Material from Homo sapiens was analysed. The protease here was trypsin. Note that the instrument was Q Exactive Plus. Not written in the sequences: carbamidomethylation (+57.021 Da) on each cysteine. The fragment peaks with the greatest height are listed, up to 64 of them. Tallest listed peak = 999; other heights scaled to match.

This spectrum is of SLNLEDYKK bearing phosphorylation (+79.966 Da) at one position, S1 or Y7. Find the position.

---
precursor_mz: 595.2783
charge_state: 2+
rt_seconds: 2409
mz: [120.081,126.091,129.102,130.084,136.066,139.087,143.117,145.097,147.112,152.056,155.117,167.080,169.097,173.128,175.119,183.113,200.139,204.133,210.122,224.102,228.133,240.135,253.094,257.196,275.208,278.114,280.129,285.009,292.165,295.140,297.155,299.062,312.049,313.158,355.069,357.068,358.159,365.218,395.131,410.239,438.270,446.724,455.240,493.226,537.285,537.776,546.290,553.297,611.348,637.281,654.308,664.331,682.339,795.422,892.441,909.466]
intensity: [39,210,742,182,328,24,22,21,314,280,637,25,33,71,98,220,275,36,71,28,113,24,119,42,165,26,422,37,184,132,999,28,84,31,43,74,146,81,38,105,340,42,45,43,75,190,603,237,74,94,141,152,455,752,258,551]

ion(s): y5 at 682.339, y6 at 795.422 and y7 at 909.466 | fits: S1 | does not fit: Y7. It is on S1, making the peptide S[Phospho]LNLEDYKK.

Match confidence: almost certain, 99%
Annotation: 129.102 -> y1-H2O, 130.084 -> y1-NH3, 147.112 -> y1, 183.113 -> b2-H3PO4, 200.139 -> internal LN-CO, 228.133 -> internal LN, 253.094 -> a2, 257.196 -> y2-H2O, 275.208 -> y2, 292.165 -> internal YK, 297.155 -> b3-H3PO4, 358.159 -> internal LED, 395.131 -> b3, 410.239 -> b4-H3PO4, 438.270 -> y3, 446.724 -> y7-NH3++, 455.240 -> y7++, 546.290 -> precursor-H3PO4++, 553.297 -> y4, 654.308 -> b6-H3PO4, 664.331 -> y5-H2O, 682.339 -> y5, 795.422 -> y6, 892.441 -> y7-NH3, 909.466 -> y7